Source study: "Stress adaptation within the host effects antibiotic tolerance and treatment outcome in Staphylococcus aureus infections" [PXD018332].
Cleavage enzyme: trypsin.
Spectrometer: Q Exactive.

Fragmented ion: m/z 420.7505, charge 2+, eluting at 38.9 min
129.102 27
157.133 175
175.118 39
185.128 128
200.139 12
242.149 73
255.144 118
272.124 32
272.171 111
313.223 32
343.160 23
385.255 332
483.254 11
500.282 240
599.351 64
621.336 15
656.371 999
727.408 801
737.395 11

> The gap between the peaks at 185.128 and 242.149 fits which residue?
The residue mass of glycine (G) is 57.021, which matches the gap of 57.021.

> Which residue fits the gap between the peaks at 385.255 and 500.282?
Peak-to-peak difference 115.027; matches aspartate (D), residue mass 115.027.

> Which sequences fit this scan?
IAGVDIPR - very high, 99%

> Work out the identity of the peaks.
175.118 -> y1, 272.171 -> y2, 385.255 -> y3, 500.282 -> y4, 599.351 -> y5, 656.371 -> y6, 727.408 -> y7, 185.128 -> b2, 242.149 -> b3, 255.144 -> y2-NH3, 483.254 -> y4-NH3, 157.133 -> a2, 272.124 -> int. GVD, 343.160 -> int. AGVD

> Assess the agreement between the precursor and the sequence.
Computed m/z 420.7505, giving -0.1 ppm error.